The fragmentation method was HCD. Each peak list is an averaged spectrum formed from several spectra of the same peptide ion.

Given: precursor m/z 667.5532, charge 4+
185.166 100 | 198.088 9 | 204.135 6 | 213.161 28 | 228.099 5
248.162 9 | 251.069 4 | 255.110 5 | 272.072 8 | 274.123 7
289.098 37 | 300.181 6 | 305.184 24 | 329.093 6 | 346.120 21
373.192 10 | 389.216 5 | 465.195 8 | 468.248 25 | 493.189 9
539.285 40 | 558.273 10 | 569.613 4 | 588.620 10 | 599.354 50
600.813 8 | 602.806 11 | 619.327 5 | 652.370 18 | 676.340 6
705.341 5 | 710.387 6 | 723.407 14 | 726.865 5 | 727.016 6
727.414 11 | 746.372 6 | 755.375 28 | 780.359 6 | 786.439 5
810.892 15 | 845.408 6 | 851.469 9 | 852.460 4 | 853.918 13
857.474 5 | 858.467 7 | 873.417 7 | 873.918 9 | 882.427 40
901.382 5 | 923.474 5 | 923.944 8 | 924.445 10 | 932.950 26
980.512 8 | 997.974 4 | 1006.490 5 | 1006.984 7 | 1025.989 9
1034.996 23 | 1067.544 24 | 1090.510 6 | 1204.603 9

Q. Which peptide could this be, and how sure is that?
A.
1) VIC(cam)QGFTGS(ph)QGTFHSEQAIAYGTK | strong, 95%

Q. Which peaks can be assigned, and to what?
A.
185.166 → a2
539.285 → y5
882.427 → y17-H3PO4++
289.098 → internal C(cam)Q
213.161 → b2
755.375 → y14++
932.950 → y18-H3PO4++
468.248 → y4
305.184 → y3
1067.544 → y10
1034.996 → y20-H3PO4++
346.120 → internal C(cam)QG
652.370 → y6
810.892 → y15-NH3++
723.407 → y7
853.918 → y16-H3PO4++
602.806 → y11++
373.192 → b3
558.273 → b5
248.162 → y2
1204.603 → y11
851.469 → y8
493.189 → internal C(cam)QGF
980.512 → y9
1006.984 → y19-H3PO4++ isotope
274.123 → internal IC(cam)
746.372 → y14-H2O++
676.340 → y12++
845.408 → b8-H2O
1006.490 → y19-H3PO4++
726.865 → y13++
705.341 → b6
852.460 → y8 isotope

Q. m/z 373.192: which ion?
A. The identity of the m/z 373.192 peak is b3: the first 3 residues (VIC), charge 1+.

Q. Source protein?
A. Succinate--CoA ligase [ADP-forming] subunit alpha (sucD, P0AGE9), residues 11 to 34.